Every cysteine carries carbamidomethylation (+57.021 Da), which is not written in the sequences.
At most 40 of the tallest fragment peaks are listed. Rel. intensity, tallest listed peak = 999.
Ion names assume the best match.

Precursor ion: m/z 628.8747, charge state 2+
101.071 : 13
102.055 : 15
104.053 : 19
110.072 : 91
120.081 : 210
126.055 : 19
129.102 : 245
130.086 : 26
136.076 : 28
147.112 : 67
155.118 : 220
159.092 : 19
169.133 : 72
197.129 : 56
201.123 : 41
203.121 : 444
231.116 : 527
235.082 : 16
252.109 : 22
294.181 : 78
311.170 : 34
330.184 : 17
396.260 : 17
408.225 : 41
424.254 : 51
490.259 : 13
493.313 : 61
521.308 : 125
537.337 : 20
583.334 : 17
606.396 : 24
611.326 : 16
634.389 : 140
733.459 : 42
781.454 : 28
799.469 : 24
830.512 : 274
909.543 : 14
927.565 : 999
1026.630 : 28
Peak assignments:
147.112: y1 +K
294.181: y2 +F
634.389: y5 +NLL
733.459: y6 +V
830.512: y7 +P
927.565: y8 +P
1026.630: y9 +V
231.116: b2 +VM
330.184: b3 +V
129.102: y1-H2O
130.086: y1-NH3
203.121: a2
169.133: VP-CO internal
197.129: VP internal
311.170: PVN internal
408.225: PPVN internal
424.254: PVNL internal
521.308: PPVNL internal
537.337: PVNLL internal
104.053: M immonium
120.081: F immonium
Best match: VMVPPVNLLFK
Probability correct: 0.98
Error: -1.1 ppm; Explained intensity: 83%; Backbone bonds with an ion: 7 of 10; Source protein: Small nuclear ribonucleoprotein E (DASC09_028820, A0AAV5QLX9); Residues: 8-18; Neutral mass: 1255.735 Da; Stretches of unproven order: V1-M2, N7-L9

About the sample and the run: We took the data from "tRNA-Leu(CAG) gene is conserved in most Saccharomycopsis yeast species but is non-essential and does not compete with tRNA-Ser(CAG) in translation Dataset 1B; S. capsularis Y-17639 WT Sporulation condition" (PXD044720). Organism: Saccharomycopsis capsularis. The study asks whether the conserved tRNA-Leu(CAG) gene in Saccharomycopsis yeasts contributes to translation of CUG codons as leucine, particularly in sporulation genes. This dataset holds proteomic peak lists from wild-type S. capsularis grown under sporulation conditions, used to detect the amino acid at CUG codon sites. The protein sample was treated with trypsin for digestion. Instrument used: Q Exactive. Peaks come from MaxQuant's processed lists, in which most multiply charged fragments are given as 1+.